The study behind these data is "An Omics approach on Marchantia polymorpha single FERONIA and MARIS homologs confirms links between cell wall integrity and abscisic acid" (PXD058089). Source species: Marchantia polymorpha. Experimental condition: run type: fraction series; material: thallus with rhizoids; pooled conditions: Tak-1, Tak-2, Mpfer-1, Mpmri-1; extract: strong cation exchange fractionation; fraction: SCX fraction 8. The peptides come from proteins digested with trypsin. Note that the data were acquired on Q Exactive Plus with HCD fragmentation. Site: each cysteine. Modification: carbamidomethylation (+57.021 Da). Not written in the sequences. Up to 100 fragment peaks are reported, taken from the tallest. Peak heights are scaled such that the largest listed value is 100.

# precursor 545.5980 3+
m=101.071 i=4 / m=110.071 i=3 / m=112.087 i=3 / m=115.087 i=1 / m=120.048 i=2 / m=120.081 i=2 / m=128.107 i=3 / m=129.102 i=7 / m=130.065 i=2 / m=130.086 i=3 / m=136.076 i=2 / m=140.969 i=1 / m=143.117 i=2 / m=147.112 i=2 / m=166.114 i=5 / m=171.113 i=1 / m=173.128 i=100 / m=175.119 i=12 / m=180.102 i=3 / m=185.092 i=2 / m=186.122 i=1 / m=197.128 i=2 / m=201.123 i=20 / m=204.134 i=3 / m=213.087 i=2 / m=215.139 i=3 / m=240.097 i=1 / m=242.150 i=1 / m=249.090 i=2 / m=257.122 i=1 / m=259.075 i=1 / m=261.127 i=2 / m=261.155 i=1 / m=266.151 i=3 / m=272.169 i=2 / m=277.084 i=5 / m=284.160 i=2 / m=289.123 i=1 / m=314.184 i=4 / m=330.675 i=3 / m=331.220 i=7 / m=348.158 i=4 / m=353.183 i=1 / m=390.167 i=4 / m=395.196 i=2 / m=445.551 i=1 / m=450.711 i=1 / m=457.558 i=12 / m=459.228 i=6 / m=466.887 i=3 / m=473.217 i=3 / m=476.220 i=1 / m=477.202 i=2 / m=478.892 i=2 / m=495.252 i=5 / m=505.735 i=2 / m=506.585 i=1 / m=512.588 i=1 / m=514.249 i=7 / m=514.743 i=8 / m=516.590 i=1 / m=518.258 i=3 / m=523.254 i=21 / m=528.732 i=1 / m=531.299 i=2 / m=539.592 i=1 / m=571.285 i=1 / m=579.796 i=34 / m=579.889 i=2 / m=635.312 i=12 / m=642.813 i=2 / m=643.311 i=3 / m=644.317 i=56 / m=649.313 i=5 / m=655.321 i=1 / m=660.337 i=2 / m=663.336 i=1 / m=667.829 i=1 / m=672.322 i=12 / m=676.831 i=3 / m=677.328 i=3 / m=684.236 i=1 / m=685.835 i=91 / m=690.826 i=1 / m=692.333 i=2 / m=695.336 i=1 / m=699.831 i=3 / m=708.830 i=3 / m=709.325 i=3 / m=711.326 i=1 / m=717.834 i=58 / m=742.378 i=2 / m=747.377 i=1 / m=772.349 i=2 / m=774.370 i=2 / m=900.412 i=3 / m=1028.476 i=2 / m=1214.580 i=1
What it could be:
* SLM[Oxidation]EIQQEEAERR - 99%
Modified residues: oxidation on M3
Precursor mass error: -0.5 ppm
Intensity explained: 79%
Backbone bonds with an ion: 11 of 12
Organism: Marchantia polymorpha
Precursor neutral mass: 1633.772 Da
Assigned peaks: 175.119 y1, 331.220 y2, 166.114 y2 2+, 531.299 y4, 266.151 y4 2+, 660.337 y5, 330.675 y5 2+, 395.196 y6 2+, 459.228 y7 2+, 523.254 y8 2+, 579.796 y9 2+, 644.317 y10 2+, 717.834 y11 2+, 478.892 y11 3+, 774.370 y12 2+, 516.590 y12 3+, 201.123 b2, 348.158 b3, 477.202 b4, 643.311 y5-NH3, 900.412 y7-NH3, 450.711 y7-NH3 2+, 1028.476 y8-NH3, 514.249 y8-H2O 2+, 514.743 y8-NH3 2+, 571.285 y9-NH3 2+, 635.312 y10-H2O 2+, 685.835 y11-CH4SO 2+, 708.830 y11-H2O 2+, 709.325 y11-NH3 2+, 742.378 y12-CH4SO 2+, 284.160 b3-CH4SO, 173.128 a2, 539.592 prec-H2O 3+, 242.150 IQ internal, 249.090 M[Oxidation]E-CO internal, 257.122 QQ internal, 259.075 M[Oxidation]E-H2O internal, 261.127 LM[Oxidation] internal, 277.084 M[Oxidation]E internal, 390.167 LM[Oxidation]E internal, 101.071 Q immonium, 112.087 R-NH3 immonium